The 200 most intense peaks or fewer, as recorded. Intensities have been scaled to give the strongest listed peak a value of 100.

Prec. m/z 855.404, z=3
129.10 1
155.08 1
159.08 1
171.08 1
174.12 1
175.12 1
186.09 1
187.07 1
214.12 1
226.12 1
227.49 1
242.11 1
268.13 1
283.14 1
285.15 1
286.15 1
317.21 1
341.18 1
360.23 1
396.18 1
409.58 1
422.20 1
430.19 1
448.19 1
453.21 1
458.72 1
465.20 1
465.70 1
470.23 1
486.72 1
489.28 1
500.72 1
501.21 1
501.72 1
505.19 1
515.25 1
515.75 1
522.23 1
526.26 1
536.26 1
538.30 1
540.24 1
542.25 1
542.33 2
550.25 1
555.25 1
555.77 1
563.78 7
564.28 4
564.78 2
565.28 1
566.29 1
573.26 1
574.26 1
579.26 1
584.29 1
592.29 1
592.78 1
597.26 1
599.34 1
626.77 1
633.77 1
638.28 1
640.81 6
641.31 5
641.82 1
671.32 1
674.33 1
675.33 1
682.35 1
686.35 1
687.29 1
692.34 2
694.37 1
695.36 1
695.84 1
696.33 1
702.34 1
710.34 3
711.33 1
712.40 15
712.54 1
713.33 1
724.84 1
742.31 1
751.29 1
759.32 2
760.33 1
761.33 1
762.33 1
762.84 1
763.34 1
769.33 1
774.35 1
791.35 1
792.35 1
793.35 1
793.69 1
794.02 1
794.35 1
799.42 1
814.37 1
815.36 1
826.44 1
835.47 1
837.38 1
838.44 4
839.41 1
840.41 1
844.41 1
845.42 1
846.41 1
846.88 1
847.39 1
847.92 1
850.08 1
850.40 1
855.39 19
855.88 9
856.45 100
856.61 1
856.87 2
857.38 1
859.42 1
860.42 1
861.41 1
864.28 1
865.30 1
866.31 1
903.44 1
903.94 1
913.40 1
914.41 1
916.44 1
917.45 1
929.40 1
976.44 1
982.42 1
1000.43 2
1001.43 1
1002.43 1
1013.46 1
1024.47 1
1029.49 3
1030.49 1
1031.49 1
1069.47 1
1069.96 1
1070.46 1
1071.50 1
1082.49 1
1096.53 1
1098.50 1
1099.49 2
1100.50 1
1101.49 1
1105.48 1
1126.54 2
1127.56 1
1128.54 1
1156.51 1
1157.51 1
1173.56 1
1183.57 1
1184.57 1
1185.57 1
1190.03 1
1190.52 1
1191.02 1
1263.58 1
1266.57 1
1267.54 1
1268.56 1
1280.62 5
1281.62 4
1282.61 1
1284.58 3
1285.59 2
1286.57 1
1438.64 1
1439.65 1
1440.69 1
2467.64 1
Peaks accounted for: 175.12 -> y1 +R | 360.23 -> y3 +GK | 489.28 -> y4 +E | 675.33 -> y6 +GE | 859.42 -> y8 +PS | 916.44 -> y9 +G | 458.72 -> y9(2+) | 1029.49 -> y10 +P[+15.9949] | 515.25 -> y10(2+) | 1126.54 -> y11 +P | 563.78 -> y11(2+) | 1183.57 -> y12 +G | 592.29 -> y12(2+) | 1280.62 -> y13 +P | 640.81 -> y13(2+) | 903.44 -> y19(2+) | 187.07 -> b2 +GE | 573.26 -> b6 | 759.32 -> b8 +GE | 929.40 -> b10 +P[+15.9949]G | 465.20 -> b10(2+) | 1000.43 -> b11 +A | 500.72 -> b11(2+) | 1099.49 -> b12 +V | 550.25 -> b12(2+) | 1156.51 -> b13 +G | 1284.58 -> b14 +Q | 1438.64 -> b16 +PG | 1263.58 -> y13-NH3 | 695.84 -> y14-H2O(2+) | 696.33 -> y14-NH3(2+) | 724.84 -> y15-NH3(2+) | 555.25 -> b6-H2O | 742.31 -> b8-NH3 | 982.42 -> b11-H2O | 1082.49 -> b12-NH3 | 1266.57 -> b14-H2O | 1267.54 -> b14-NH3 | 711.33 -> b16-NH3(2+) | 159.08 -> a2 | 1071.50 -> a12 | 155.08 -> int PG | 171.08 -> int P[+15.9949]G | 186.09 -> int GQ | 226.12 -> int QP | 242.11 -> int P[+15.9949]GA | 268.13 -> int GPP[+15.9949] | 283.14 -> int GQP | 285.15 -> int VGQ | 341.18 -> int P[+15.9949]GAV | 422.20 -> int PGPP[+15.9949]G | 526.26 -> int P[+15.9949]GAVGQ | 515.75 -> y10(2+) iso1 | 564.28 -> y11(2+) iso1 | 564.78 -> y11(2+) iso2 | 565.28 -> y11(2+) iso3 | 592.78 -> y12(2+) iso1 | 641.31 -> y13(2+) iso1 | 641.82 -> y13(2+) iso2 | 860.42 -> y8 iso1 | 903.94 -> y19(2+) iso1 | 917.45 -> y9 iso1 | 1001.43 -> b11 iso1 | 1002.43 -> b11 iso2 | 1030.49 -> y10 iso1 | 1031.49 -> y10 iso2 | 1100.50 -> b12 iso1 | 1157.51 -> b13 iso1 | 1184.57 -> y12 iso1 | 1185.57 -> y12 iso2 | 1281.62 -> y13 iso1 | 1285.59 -> b14 iso1 | 1439.65 -> b16 iso1
Candidates:
#1 GESGNKGEP[+15.9949]GAVGQPGPP[+15.9949]GPSGEEGKR 0.70
Precursor neutral mass: 2563.190 Da

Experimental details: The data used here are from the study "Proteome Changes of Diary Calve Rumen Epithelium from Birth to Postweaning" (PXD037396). The origin of the sample is Bos taurus. Recorded for this sample: strain: Holstein; material: rumen epithelium. The digesting enzyme was trypsin. The instrument in this experiment was Q Exactive HF; ions were fragmented by HCD.